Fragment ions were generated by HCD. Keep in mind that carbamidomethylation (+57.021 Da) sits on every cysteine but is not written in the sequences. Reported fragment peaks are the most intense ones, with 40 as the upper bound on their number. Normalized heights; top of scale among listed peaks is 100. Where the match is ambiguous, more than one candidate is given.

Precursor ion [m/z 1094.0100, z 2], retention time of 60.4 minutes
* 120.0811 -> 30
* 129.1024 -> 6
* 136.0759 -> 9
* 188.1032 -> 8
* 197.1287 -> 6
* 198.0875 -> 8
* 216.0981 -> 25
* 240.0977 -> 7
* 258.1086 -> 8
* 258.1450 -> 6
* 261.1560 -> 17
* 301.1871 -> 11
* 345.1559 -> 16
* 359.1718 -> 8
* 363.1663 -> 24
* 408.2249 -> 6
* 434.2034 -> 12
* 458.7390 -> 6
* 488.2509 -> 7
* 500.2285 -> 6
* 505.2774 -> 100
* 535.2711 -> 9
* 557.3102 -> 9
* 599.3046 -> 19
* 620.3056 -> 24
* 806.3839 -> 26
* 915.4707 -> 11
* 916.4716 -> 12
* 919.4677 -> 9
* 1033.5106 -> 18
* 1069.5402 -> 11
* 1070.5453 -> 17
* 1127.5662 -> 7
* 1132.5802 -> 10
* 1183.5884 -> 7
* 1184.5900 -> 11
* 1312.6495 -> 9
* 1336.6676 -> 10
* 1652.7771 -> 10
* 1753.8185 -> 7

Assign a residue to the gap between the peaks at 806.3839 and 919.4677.
Observed difference: 113.0838. Matching residue: leucine or isoleucine (L/I). Residue mass: 113.0841.

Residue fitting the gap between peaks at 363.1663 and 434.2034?
The match is alanine (A): gap 71.0371, residue mass 71.0371.

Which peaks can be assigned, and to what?
261.1560,y(2) +NK
408.2249,y(3) +F
505.2774,y(4) +P
620.3056,y(5) +D
806.3839,y(6) +W
919.4677,y(7) +I
1033.5106,y(8) +N
1132.5802,y(9) +V
1336.6676,y(11) +GF
1652.7771,y(15)
1753.8185,y(16) +T
216.0981,b(2) +NT
363.1663,b(3) +F
434.2034,b(4) +A
129.1024,y(1)-18
488.2509,y(4)-17
198.0875,b(2)-18
345.1559,b(3)-18
188.1032,a(2)
359.1718,internal PFN
120.0811,Imm-F

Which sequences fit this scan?
1. NTFATGGSDGFVNIWDPFNK [very high, 99%]

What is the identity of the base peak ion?
The m/z 505.2774 peak is y(4), meaning the last 4 residues (PFNK), charge 1+.